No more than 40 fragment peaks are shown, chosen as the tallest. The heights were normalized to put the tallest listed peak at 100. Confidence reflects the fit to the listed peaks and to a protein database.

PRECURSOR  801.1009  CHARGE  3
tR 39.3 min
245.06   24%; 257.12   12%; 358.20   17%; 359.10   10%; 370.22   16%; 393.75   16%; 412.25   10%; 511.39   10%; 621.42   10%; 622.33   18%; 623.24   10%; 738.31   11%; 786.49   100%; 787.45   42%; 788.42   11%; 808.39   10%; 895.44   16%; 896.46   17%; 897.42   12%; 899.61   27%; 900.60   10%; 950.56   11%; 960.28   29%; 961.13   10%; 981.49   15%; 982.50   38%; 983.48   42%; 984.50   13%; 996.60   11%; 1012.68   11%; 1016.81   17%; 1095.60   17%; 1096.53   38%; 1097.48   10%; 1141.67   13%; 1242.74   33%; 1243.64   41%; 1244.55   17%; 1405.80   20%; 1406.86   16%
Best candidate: IGAQLGIDEVYTELLPADKVEK
Reliability: probable, 90%
Alternative assignments: none found
Modifications: none; Chemical formula: C108H177N25O36; Calculated monoisotopic mass: 2400.2788 Da; Error: +0.9 ppm; Cleavages seen: 8 of 21; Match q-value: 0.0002; Measured neutral mass: 2400.281 Da; Stretches of unproven order: I1-Q4, G6-V10, P16-K22
Marked peaks: 786.49 y7 | 393.75 y7(2+) | 899.61 y8 | 1012.68 y9 | 1141.67 y10 | 1242.74 y11 | 1405.80 y12 | 960.28 y17(2+) | 1016.81 y18(2+) | 370.22 b4 | 996.60 b10 | 358.20 y3-NH3 | 808.39 b15(2+) or y14-H2O(2+) | 787.45 y7 isotope | 900.60 y8 isotope | 1406.86 y12 isotope

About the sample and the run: The sample: organism: enrichment culture (Acetobacterium wieringae and Comamonas sp.); material: cells; medium: H2/bicarbonate minimal medium; treatment: isoprene; time: 10 days. The protease here was trypsin. The mass spectrometer used was Orbitrap Fusion Lumos, with HCD as the fragmentation method. Fragment masses are of low resolution, good to about 0.5 m/z.